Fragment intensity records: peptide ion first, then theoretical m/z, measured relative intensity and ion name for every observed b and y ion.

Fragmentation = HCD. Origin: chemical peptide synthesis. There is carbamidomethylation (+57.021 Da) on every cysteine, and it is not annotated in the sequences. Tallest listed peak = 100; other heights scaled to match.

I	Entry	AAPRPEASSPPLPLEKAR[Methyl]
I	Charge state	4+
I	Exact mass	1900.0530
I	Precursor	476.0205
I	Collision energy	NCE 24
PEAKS
587.000 | 100 <y16³⁺>
517.821 | 36 <y9²⁺>
345.550 | 15 <y9³⁺>
727.446 | 15 <y6>
364.227 | 12 <y6²⁺>
143.081 | 11 <b2>
469.295 | 10 <y8²⁺>
561.338 | 5 <y10²⁺>
937.583 | 4 <y8>
374.561 | 2 <y10³⁺>
604.854 | 2 <y11²⁺>
610.679 | 2 <y17³⁺>
693.368 | 2 <b7>
867.432 | 2 <b9>
517.309 | 1 <y4>
622.331 | 1 <b6>
630.393 | 1 <y5>
640.372 | 1 <y12²⁺>
753.420 | 1 <y14²⁺>
780.400 | 1 <b8>
840.530 | 1 <y7>

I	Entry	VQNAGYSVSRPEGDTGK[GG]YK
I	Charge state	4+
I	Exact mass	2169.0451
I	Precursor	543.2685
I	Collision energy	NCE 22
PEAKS
676.334 | 100 <y11²⁺>
769.384 | 84 <y13²⁺>
725.868 | 59 <y12²⁺>
470.236 | 26 <b5>
228.134 | 23 <b2>
648.313 | 21 <y17³⁺>
879.426 | 21 <y15²⁺>
633.299 | 16 <b6>
513.258 | 15 <y13³⁺>
451.225 | 14 <y11³⁺>
609.336 | 13 <y4>
850.916 | 11 <y14²⁺>
355.695 | 9 <y5²⁺>
484.248 | 8 <y12³⁺>
720.331 | 8 <b7>
310.176 | 7 <y2>
342.177 | 7 <b3>
413.214 | 7 <b4>
730.842 | 7 <b14²⁺>
567.613 | 6 <y14³⁺>
632.818 | 6 <y10²⁺>
710.383 | 6 <y5>
691.000 | 5 <y18³⁺>
305.171 | 3 <y4²⁺>
552.314 | 3 <y3>
914.945 | 3 <y16²⁺>
147.113 | 2 <y1>
441.719 | 2 <y7²⁺>
554.767 | 2 <y9²⁺>
673.328 | 2 <b13²⁺>
1108.527 | 2 <y9>
531.770 | 1 <b10²⁺>
586.620 | 1 <y15³⁺>
620.966 | 1 <b17³⁺>
819.400 | 1 <b8>
882.432 | 1 <y7>

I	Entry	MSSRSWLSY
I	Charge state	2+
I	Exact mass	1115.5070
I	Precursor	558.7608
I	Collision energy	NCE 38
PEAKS
182.081 | 100 <y1>
269.113 | 60 <y2>
735.324 | 57 <b6>
848.408 | 37 <b7>
985.474 | 28 <y8>
549.245 | 22 <b5>
462.213 | 15 <b4>
898.442 | 14 <y7>
935.440 | 13 <b8>
219.080 | 4 <b2>
368.166 | 3 <b6²⁺>
811.410 | 2 <y6>

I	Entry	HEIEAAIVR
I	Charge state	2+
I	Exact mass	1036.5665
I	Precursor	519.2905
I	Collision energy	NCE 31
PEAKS
771.472 | 100 <y7>
267.109 | 77 <b2>
900.515 | 65 <y8>
658.388 | 34 <y6>
529.346 | 20 <y5>
175.119 | 14 <y1>
380.193 | 10 <b3>
458.309 | 6 <y4>
651.310 | 6 <b6>
509.235 | 5 <b4>
764.394 | 5 <b7>
274.187 | 2 <y2>
387.271 | 2 <y3>
580.273 | 2 <b5>
863.462 | 1 <b8>

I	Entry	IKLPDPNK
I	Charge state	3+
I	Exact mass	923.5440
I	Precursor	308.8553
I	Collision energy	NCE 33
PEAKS
358.208 | 100 <y3>
261.156 | 42 <y2>
242.186 | 38 <b2>
147.113 | 30 <y1>
355.270 | 21 <b3>
570.288 | 20 <y5>
179.608 | 7 <y3²⁺>
473.235 | 5 <y4>
683.372 | 4 <y6>
342.190 | 3 <y6²⁺>

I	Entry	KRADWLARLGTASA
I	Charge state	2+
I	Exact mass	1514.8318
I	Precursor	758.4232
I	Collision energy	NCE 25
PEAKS
471.267 | 100 <b4>
1045.579 | 64 <y10>
694.376 | 21 <y13²⁺>
285.203 | 12 <b2>
713.899 | 10 <b13²⁺>
1231.643 | 10 <y12>
499.288 | 7 <b8²⁺>
746.416 | 5 <y8>
555.830 | 4 <b9²⁺>
584.341 | 4 <b10²⁺>
859.500 | 4 <y9>
356.240 | 3 <b3>
657.347 | 3 <b5>
670.383 | 3 <b12²⁺>
675.378 | 3 <y7>
770.431 | 3 <b6>
1160.606 | 3 <y11>
177.087 | 2 <y2>
634.865 | 2 <b11²⁺>